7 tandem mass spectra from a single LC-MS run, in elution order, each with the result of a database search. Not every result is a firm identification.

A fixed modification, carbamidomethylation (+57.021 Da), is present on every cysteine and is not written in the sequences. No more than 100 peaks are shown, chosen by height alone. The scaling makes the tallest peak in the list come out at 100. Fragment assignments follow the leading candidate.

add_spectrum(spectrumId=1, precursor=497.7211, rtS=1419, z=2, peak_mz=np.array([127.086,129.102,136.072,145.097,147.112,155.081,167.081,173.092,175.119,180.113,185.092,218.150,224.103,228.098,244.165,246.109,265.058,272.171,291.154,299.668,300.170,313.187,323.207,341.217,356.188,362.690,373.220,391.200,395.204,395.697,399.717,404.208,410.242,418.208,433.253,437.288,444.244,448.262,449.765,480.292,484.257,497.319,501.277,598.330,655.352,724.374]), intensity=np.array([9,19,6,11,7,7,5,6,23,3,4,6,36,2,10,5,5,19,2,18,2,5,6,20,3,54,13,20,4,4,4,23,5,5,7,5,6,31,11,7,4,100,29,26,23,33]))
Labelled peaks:
* 175.119 = y1 +R
* 272.171 = y2 +P
* 373.220 = y3 +T
* 501.277 = y4 +Q
* 598.330 = y5 +P
* 299.668 = y5^2
* 655.352 = y6 +G
* 173.092 = b2 +AT
* 291.154 = y5-NH3^2
* 724.374 = y7-H3PO4
* 362.690 = y7-H3PO4^2
* 155.081 = b2-H2O
* 145.097 = a2
* 300.170 = y5^2 M+1
Peptide: ATS(ph)GPQTPR (confidence 0.99)
Precursor neutral mass: 993.428 Da

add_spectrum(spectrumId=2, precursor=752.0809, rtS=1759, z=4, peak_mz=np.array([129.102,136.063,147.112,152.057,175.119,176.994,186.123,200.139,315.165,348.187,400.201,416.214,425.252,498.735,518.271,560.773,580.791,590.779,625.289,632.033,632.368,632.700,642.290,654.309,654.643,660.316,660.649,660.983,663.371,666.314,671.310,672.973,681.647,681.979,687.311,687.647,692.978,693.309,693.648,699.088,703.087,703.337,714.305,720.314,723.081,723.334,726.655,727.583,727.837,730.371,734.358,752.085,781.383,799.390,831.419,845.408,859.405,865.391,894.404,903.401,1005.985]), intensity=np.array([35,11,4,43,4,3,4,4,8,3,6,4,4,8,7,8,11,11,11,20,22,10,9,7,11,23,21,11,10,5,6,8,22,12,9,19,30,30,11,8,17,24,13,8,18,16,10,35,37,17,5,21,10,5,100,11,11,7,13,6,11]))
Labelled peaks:
* 147.112 = y1 +K
* 348.187 = y4 +GGS
* 734.358 = y8
* 831.419 = y9 +P
* 894.404 = y17^2
* 642.290 = y18^3 +H
* 200.139 = b2 +KA
* 315.165 = b3 +D
* 416.214 = b4 +T
* 730.371 = b7 +EGK
* 129.102 = y1-H2O
* 845.408 = y17-H3PO4^2
* 1005.985 = y20-H3PO4^2
* 799.390 = b8-H3PO4
* 400.201 = b8-H3PO4^2
* 560.773 = b11-H3PO4^2
* 727.583 = precursor-H3PO4^4
* 752.085 = precursor^4
* 727.837 = precursor-H3PO4^4 M+1
Peptide: KADTEGKS(ph)PSHSSSNRPFT(ph)PPTSTGGSK (confidence 0.40); else KADTEGKS(ph)PSHSSS(ph)NRPFTPPTSTGGSK (confidence 0.20); else KADTEGKS(ph)PSHSS(ph)SNRPFTPPTSTGGSK (confidence 0.15); else KADTEGKS(ph)PSHS(ph)SSNRPFTPPTSTGGSK (confidence 0.10)
Localization is not certain.
Precursor neutral mass: 3004.294 Da

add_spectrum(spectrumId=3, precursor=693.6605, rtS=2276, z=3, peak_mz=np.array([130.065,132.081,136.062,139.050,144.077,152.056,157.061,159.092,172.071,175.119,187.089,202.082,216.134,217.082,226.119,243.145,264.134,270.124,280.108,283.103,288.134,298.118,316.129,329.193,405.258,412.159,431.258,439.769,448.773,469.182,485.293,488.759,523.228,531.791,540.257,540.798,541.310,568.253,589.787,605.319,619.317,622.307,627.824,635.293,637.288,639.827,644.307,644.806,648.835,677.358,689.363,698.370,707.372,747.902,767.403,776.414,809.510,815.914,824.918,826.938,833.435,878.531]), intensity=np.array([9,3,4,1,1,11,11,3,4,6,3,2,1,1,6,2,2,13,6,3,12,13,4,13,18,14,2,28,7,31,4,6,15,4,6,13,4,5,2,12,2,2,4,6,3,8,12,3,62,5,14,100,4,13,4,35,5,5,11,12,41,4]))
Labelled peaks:
* 175.119 = y1 +R
* 329.193 = y3 +PG
* 485.293 = y4 +R
* 809.510 = y7 +PVK
* 405.258 = y7^2
* 488.759 = y8^2 +S(ph)
* 589.787 = y10^2 +SD
* 316.129 = b2 +EW
* 878.531 = y8-H3PO4
* 439.769 = y8-H3PO4^2
* 540.798 = y10-H3PO4^2
* 605.319 = y11-H3PO4^2
* 648.835 = y12-H3PO4^2
* 698.370 = y13-H3PO4^2
* 747.902 = y14-H3PO4^2
* 776.414 = y15-H3PO4^2
* 833.435 = y16-H3PO4^2
* 298.118 = b2-H2O
* 412.159 = b3-H2O
* 469.182 = b4-H2O
* 568.253 = b5-H2O
* 288.134 = a2
* 144.077 = internal-NG-CO
* 172.071 = internal-NG
* 217.082 = internal-SE
* 159.092 = imm(W)
Peptide: EWNGVVSESDS(ph)PVKRPGR (confidence 0.99)
Precursor neutral mass: 2077.960 Da

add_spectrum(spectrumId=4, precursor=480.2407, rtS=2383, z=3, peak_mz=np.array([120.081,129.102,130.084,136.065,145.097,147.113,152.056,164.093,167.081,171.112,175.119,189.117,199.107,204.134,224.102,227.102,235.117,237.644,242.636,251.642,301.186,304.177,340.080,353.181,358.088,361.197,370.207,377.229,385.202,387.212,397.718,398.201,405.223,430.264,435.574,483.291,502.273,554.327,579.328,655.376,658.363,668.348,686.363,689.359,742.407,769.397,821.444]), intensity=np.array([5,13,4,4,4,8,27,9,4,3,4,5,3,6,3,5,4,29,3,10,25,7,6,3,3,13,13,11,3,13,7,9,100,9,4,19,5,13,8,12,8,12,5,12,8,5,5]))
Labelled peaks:
* 147.113 = y1 +K
* 204.134 = y2 +G
* 301.186 = y3 +P
* 304.177 = b2 +RF
* 405.223 = b3 +T
* 502.273 = b4 +P
* 251.642 = b4^2
* 686.363 = b6 +PS
* 129.102 = y1-H2O
* 130.084 = y1-NH3
* 370.207 = y4-H3PO4
* 483.291 = y5-H3PO4
* 554.327 = y6-H3PO4
* 655.376 = y7-H3PO4
* 742.407 = y8-H3PO4
* 387.212 = b3-H2O
* 242.636 = b4-H2O^2
* 668.348 = b6-H2O
* 769.397 = b7-H2O
* 385.202 = b7-H2O^2
* 377.229 = a3
* 658.363 = a6
* 171.112 = internal-TP-CO
* 199.107 = internal-TP
* 120.081 = imm(F)
Peptide: RFTPPSTALS(ph)PGK (confidence 0.99)
Precursor neutral mass: 1437.700 Da

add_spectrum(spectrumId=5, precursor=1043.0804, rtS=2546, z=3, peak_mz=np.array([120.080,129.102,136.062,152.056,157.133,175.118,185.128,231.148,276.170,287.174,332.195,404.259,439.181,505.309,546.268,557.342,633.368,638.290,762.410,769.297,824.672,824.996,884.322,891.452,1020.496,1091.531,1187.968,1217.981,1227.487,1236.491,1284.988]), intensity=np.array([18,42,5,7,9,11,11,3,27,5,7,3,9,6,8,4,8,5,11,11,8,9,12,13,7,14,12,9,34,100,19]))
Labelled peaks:
* 175.118 = y1 +R
* 404.259 = y3 +TK
* 505.309 = y4 +T
* 633.368 = y5 +Q
* 762.410 = y6 +E
* 891.452 = y7 +E
* 1020.496 = y8 +E
* 1091.531 = y9 +A
* 546.268 = y9^2
* 185.128 = b2 +AL
* 332.195 = b3 +F
* 557.342 = b5 +KP
* 638.290 = y11-H3PO4^2
* 157.133 = a2
* 439.181 = internal-PPED
* 120.080 = imm(F)
Peptide: ALFKPPEDS(ph)QDDESDS(ph)DAEEEQTTKR (confidence 0.40); else ALFKPPEDSQDDES(ph)DS(ph)DAEEEQTTKR (confidence 0.35); else ALFKPPEDS(ph)QDDES(ph)DSDAEEEQTTKR (confidence 0.15)
Localization is not certain.
Precursor neutral mass: 3126.219 Da

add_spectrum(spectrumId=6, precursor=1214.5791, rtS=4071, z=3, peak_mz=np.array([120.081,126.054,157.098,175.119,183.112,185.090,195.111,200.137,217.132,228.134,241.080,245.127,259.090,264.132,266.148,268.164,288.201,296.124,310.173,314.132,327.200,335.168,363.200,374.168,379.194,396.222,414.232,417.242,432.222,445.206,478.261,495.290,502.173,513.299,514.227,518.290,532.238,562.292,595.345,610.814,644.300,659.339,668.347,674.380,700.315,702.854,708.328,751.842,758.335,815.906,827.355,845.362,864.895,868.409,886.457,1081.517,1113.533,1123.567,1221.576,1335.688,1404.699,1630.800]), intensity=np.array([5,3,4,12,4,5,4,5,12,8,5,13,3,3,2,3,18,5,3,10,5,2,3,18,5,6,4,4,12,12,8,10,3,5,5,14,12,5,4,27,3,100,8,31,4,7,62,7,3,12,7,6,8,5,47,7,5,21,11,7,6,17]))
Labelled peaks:
* 175.119 = y1 +R
* 288.201 = y2 +I
* 417.242 = y3 +E
* 518.290 = y4 +T
* 674.380 = y6 +GV
* 886.457 = y8 +PD
* 708.328 = y13^2
* 751.842 = y14^2 +S
* 864.895 = y16^2 +PE
* 228.134 = b2 +QV
* 327.200 = b3 +V
* 414.232 = b4 +S
* 513.299 = b5 +V
* 1113.533 = b10
* 1123.567 = y11-H3PO4
* 562.292 = y11-H3PO4^2
* 610.814 = y12-H3PO4^2
* 659.339 = y13-H3PO4^2
* 1404.699 = y14-H3PO4
* 702.854 = y14-H3PO4^2
* 1630.800 = y16-H3PO4
* 815.906 = y16-H3PO4^2
* 1081.517 = y21-H3PO4^2
* 310.173 = b3-NH3
* 396.222 = b4-H2O
* 495.290 = b5-H2O
* 595.345 = b6-NH3
* 200.137 = a2
* 157.098 = internal-VG
* 185.090 = internal-SP
* 195.111 = internal-PP
* 217.132 = internal-PF-CO
* 241.080 = internal-EE-H2O
* 245.127 = internal-PF
* 259.090 = internal-EE
* 266.148 = internal-PPA
* 268.164 = internal-GLP
* 296.124 = internal-SPE-H2O
* 314.132 = internal-SPE
* 363.200 = internal-PPPA
* 374.168 = internal-PFE
* 379.194 = internal-SPPP
* 445.206 = internal-PFEA
* 502.173 = internal-QDEE
* 532.238 = internal-PFEAS
* 120.081 = imm(F)
Peptide: QVVSVVQDEEVGLPFEASPESPPPAS(ph)PDGVTEIR (confidence 0.99)
Precursor neutral mass: 3640.715 Da

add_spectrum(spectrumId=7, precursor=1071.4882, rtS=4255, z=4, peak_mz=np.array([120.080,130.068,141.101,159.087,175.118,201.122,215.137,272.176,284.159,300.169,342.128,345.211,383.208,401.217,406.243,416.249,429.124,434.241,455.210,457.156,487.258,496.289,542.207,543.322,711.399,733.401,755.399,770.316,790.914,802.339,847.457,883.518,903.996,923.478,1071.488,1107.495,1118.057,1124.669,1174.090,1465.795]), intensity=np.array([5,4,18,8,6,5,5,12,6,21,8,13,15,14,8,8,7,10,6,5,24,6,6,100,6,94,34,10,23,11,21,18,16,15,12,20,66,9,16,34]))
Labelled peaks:
* 175.118 = y1 +R
* 543.322 = y5
* 755.399 = y7 +PD
* 1124.669 = y10 +LKK
* 1465.795 = y13 +PED
* 733.401 = y13^2
* 790.914 = y14^2 +D
* 847.457 = y15^2 +L
* 903.996 = y16^2 +L
* 300.169 = b2 +LW
* 401.217 = b3 +T
* 1118.057 = y20-H3PO4^2
* 383.208 = b3-H2O
* 496.289 = b4-H2O
* 272.176 = a2
* 1071.488 = precursor^4
* 201.122 = internal-LS
* 215.137 = internal-TL
* 342.128 = internal-DPE
* 455.210 = internal-LDPE
* 457.156 = internal-DPED
* 711.399 = internal-PEDLKK
Peptide: LWTLSANDMEDDSMDLIDS(ph)DELLDPEDLKKPDPASLR (confidence 0.80)
Precursor neutral mass: 4281.924 Da

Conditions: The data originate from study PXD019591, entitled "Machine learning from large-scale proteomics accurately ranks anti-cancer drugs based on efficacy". organism=Homo sapiens. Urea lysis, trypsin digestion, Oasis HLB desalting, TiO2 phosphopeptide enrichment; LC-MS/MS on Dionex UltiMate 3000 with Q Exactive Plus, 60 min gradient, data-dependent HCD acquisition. Experimental condition: material: cancer cell line. Enzyme: trypsin. Acquisition instrument: Q Exactive Plus.